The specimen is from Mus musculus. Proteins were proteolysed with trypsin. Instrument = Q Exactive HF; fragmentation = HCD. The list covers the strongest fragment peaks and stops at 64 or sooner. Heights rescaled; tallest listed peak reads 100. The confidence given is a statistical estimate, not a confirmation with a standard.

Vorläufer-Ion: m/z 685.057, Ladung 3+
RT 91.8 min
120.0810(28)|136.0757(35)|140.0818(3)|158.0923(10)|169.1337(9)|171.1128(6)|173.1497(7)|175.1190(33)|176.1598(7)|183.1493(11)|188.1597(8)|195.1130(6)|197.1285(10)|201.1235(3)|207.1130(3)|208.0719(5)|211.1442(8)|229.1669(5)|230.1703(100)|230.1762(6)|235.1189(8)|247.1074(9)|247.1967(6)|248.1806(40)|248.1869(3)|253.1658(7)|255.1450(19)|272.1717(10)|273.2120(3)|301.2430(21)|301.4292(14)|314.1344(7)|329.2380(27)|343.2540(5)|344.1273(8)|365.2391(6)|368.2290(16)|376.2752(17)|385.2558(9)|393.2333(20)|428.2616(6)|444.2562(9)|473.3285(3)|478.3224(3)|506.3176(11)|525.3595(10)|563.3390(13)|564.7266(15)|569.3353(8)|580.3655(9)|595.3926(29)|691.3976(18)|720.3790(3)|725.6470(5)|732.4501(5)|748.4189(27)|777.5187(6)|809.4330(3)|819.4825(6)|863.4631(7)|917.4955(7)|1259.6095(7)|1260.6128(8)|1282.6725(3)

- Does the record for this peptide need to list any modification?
  Yes, the peptide has a TMT 6/10/11-plex tag on the N-terminus.

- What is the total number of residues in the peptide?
  Residues: 16.

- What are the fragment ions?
  175.1190 [y1 +R] | 272.1717 [y2 +P] | 444.2562 [y4 +AT] | 1259.6095 [y11] | 329.2380 [b1 +[+229.1629]-V] | 525.3595 [b3 +PV] | 569.3353 [b8++] | 691.3976 [b10++ +LM] | 158.0923 [y1-NH3] | 255.1450 [y2-NH3] | 777.5187 [b5-NH3] | 301.2430 [a1] | 344.1273 [int(PMD)] | 230.1703 [cleaved tag] | 1260.6128 [y11 13C]

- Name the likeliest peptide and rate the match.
  [+229.1629]-VPVLRPMDLMVEATPR
Confidence in the match: near certain, 99%

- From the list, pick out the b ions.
  b1, b3, b8 and b10.

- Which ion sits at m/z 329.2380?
  That peak, m/z 329.2380, is b1: the first residue (V), charge 1+.

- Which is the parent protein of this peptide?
  Serine/threonine-protein phosphatase 2A 55 kDa regulatory subunit B beta isoform (Ppp2r2b, Q6ZWR4), residues 150 to 165.

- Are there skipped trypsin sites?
  The peptide contains none.